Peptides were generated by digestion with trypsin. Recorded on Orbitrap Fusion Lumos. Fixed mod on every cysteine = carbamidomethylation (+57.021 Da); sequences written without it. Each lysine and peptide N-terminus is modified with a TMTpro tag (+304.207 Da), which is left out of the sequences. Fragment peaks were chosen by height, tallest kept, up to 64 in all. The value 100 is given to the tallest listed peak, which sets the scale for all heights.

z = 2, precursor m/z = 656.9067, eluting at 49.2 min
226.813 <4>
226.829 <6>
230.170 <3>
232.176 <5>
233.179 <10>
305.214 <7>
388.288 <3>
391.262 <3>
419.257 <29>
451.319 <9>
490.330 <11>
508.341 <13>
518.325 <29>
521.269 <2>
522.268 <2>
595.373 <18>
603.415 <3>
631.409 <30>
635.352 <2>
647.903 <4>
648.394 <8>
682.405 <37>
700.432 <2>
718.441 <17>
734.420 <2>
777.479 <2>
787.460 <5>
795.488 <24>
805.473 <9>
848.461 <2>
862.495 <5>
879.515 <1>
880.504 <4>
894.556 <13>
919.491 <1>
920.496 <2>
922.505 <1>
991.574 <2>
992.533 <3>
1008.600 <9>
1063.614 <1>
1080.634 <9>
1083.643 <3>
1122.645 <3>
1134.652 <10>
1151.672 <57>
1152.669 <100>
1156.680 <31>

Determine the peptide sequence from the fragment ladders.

The precursor is at m/z 656.9067, its charge is 2+, and its neutral mass is 1311.799 Da.

Here is the y series, read from the C-terminus and starting from water plus a proton (19.018):
y1 451.319: +432.301 = K(+304.21)
y2 508.341: +57.022 = G
y3 595.373: +87.032 = S
y4 682.405: +87.032 = S
y5 795.488: +113.083 = L/I
y6 894.556: +99.068 = V
Final y -> MH+: 418.25 = N with the terminal +304.21

The b series goes from the N-terminus, and its starting value is a proton (1.007):
b1 419.257: +418.250 = N with the terminal +304.21
b2 518.325: +99.068 = V
b3 631.409: +113.084 = L/I
b4 718.441: +87.032 = S
b5 805.473: +87.032 = S
b6 862.495: +57.022 = G
Last b -> MH+ - H2O (whole peptide): 432.30 = K(+304.21)

Assigned peptide NVLSSGK, theoretical mass 1311.801 Da. The ladders do not distinguish L from I.

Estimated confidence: very high, 99%
Fragment ions:
mz,ion
305.214,whole tag
391.262,a1
419.257,b1
451.319,y1
490.330,a2
508.341,y2
518.325,b2
595.373,y3
603.415,a3
631.409,b3
647.903,precursor-H2O++
648.394,precursor-NH3++
682.405,y4
700.432,b4-H2O
718.441,b4
777.479,y5-H2O
787.460,b5-H2O
795.488,y5
805.473,b5
862.495,b6
894.556,y6